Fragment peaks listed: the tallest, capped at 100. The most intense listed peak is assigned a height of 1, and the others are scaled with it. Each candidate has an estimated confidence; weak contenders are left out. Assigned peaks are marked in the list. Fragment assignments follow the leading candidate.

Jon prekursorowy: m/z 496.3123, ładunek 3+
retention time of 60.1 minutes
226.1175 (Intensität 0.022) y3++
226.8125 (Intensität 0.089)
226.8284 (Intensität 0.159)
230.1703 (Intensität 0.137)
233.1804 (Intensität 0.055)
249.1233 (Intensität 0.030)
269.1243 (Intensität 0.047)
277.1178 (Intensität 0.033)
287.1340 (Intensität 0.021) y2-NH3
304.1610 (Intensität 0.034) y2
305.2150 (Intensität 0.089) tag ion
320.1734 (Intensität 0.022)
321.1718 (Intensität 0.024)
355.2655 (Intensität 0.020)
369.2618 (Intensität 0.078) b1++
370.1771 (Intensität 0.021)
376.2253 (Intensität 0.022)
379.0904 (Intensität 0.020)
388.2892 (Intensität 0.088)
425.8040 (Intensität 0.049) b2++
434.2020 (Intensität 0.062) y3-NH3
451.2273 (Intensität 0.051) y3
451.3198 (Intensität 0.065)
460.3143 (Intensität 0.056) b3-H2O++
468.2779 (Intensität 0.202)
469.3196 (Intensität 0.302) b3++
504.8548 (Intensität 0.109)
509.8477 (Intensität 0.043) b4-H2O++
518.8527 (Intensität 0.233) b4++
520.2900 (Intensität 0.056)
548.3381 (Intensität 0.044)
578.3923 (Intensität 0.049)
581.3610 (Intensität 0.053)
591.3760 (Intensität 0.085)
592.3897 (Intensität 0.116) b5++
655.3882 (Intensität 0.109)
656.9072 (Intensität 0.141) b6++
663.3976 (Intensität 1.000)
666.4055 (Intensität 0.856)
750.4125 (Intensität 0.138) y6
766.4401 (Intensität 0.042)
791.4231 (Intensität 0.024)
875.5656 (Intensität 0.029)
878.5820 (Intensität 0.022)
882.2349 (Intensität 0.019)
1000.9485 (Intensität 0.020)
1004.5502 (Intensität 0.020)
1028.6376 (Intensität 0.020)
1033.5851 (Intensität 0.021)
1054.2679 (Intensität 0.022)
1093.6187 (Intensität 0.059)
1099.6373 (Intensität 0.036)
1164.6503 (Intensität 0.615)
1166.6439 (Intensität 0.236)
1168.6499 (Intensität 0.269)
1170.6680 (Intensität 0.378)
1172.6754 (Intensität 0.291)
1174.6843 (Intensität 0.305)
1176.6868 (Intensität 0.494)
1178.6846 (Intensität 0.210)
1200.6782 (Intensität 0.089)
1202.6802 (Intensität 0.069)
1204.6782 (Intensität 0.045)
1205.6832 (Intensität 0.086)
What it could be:
1. (+304.21)-K(+304.21)LSVFER [probable, 95%]
Modifications: a TMTpro tag on the N-terminus and a TMTpro tag on K1
Calculated mass: 1485.9164 Da
Share of listed intensity explained: 17%
Backbone bonds with an ion: 6 of 6
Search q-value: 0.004

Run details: Sample organism: Bdellovibrio bacteriovorus HD100. Enzyme: trypsin. For these measurements the instrument was Orbitrap Fusion Lumos.